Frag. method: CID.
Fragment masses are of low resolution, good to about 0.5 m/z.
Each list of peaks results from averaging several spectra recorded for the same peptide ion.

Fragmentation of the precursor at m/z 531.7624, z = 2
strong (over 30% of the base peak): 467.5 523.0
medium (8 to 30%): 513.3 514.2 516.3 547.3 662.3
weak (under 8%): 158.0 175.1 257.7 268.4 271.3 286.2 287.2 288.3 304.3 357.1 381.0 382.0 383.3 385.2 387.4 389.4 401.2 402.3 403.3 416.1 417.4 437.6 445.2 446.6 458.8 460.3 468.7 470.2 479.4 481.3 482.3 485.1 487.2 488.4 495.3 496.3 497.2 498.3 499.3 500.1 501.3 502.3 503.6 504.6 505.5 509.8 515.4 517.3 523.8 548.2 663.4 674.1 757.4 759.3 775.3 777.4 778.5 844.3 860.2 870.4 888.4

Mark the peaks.
y(1) at 175.1, y(4) at 460.3, y(5) at 547.3, y(6) at 662.3, y(7) at 777.4, y(8)^2+ at 467.5, b(2) at 286.2, b(3) at 401.2, b(4) at 516.3, b(8) at 888.4, b(4)-18 at 498.3, b(8)-18 at 870.4, p-18^2+ at 523.0, b(4)-18 isotope at 499.3, b(4) isotope at 517.3, y(5) isotope at 548.2, y(6) isotope at 663.4, y(7) isotope at 778.5

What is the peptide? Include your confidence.
1. ERDDSATLR (prob. 0.99)

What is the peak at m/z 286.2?
The signal at m/z 286.2 is annotated b(2): the first 2 residues (ER), charge 1+.

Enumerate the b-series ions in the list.
b2, b3, b4 and b8.

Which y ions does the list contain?
y1, y4, y5, y6, y7 and y8.

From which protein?
Eukaryotic translation initiation factor 3 subunit G (tif35, P78795), residues 197 to 205.